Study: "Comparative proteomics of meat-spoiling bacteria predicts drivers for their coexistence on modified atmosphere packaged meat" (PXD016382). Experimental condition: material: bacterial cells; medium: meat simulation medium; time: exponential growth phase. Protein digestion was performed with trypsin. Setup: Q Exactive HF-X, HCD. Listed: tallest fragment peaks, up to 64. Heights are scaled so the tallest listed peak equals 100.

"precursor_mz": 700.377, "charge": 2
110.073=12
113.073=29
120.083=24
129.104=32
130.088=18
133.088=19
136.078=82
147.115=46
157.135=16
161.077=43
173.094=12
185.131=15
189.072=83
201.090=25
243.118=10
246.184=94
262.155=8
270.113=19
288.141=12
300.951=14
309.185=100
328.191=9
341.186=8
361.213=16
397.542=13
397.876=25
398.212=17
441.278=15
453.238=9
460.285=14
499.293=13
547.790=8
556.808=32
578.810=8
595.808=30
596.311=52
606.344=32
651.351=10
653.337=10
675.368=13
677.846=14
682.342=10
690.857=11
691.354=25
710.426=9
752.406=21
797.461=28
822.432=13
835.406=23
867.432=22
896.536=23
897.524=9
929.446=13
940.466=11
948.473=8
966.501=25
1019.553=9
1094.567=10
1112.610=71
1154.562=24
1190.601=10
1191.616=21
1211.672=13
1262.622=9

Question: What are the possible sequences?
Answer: GMVN(+0.98)TVSHLVDVK
Confidence: near certain

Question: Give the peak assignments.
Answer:
mz,ion
147.115,y1+
246.184,y2+
361.213,y3+
460.285,y4+
710.426,y6+
797.461,y7+
896.536,y8+
499.293,y9++
1112.610,y10+
556.808,y10++
1211.672,y11+
606.344,y11++
189.072,b2+
288.141,b3+
940.466,b9+
1154.562,b11+
129.104,y1-H2O+
130.088,y1-NH3+
161.077,a2+
328.191,int LVD
110.073,immonium H